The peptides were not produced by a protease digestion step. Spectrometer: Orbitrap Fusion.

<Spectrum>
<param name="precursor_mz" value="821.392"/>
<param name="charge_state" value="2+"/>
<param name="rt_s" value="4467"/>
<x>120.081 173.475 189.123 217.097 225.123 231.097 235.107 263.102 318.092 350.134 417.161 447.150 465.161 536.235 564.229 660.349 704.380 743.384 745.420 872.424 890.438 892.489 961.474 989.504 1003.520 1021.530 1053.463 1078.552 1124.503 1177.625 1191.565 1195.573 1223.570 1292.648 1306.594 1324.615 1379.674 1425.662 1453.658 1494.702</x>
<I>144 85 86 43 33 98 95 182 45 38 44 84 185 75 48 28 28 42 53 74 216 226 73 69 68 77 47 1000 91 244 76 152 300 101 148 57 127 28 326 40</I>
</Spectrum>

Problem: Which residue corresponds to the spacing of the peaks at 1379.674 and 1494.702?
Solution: They sit 115.028 apart, and that matches aspartate (D) (residue mass 115.027).

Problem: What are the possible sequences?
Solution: FDSDVGEFRAVTELG 99%

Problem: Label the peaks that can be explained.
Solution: 189.123 = y(2), 745.420 = y(7), 892.489 = y(8), 1021.530 = y(9), 1078.552 = y(10), 1177.625 = y(11), 1292.648 = y(12), 1379.674 = y(13), 1494.702 = y(14), 263.102 = b(2), 350.134 = b(3), 465.161 = b(4), 564.229 = b(5), 1053.463 = b(9), 1124.503 = b(10), 1223.570 = b(11), 1324.615 = b(12), 1453.658 = b(13), 1003.520 = y(9)-H2O, 447.150 = b(4)-H2O, 1306.594 = b(12)-H2O, 235.107 = a(2), 536.235 = a(5), 1195.573 = a(11), 1425.662 = a(13), 231.097 = internal-TE, 318.092 = internal-DSD, 417.161 = internal-DSDV, 120.081 = immonium F

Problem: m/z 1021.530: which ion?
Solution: m/z 1021.530, ion y(9), the last 9 residues (EFRAVTELG), charge 1+.

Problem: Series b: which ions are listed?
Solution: b2, b3, b4, b5, b9, b10, b11, b12 and b13.

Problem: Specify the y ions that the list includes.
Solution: y2, y7, y8, y9, y10, y11, y12, y13 and y14.